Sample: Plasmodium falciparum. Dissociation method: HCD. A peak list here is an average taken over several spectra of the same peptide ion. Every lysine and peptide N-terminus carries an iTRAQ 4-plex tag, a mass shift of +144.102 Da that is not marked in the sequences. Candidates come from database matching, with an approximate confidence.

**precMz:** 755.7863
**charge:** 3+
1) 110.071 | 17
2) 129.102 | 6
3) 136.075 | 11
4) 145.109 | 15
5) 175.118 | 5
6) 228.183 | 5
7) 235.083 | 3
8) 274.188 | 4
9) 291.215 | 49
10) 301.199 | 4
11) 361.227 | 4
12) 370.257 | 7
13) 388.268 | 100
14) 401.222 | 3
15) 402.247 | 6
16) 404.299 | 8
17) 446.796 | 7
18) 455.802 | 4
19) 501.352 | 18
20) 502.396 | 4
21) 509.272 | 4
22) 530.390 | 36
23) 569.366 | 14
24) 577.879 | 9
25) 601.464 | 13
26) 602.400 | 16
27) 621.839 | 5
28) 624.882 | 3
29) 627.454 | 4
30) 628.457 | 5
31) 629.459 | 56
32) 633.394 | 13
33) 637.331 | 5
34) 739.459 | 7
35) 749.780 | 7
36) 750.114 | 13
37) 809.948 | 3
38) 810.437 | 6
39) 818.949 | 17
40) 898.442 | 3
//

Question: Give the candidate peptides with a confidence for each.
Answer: LKVPPSINQFNHTLPK
ID confidence: 99%
Alternative assignments: none found

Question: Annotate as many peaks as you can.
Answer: 110.071 immonium H; 145.109 cleaved tag; 274.188 y1-NH3; 291.215 y1; 361.227 y5-H2O++; 370.257 y2-H2O; 388.268 y2; 446.796 b6-H2O++; 455.802 b6++; 501.352 y3; 502.396 a2; 509.272 int PPSIN; 530.390 b2; 569.366 b8++; 601.464 a3; 602.400 y4; 621.839 y9++; 624.882 b9-NH3++; 629.459 b3; 633.394 b9++; 637.331 int PPSINQ; 739.459 y5; 749.780 prec-H2O+++; 750.114 prec-NH3+++; 809.948 y13-H2O++; 810.437 y13-NH3++; 818.949 y13++

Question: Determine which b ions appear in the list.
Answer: b2, b3, b6, b8 and b9.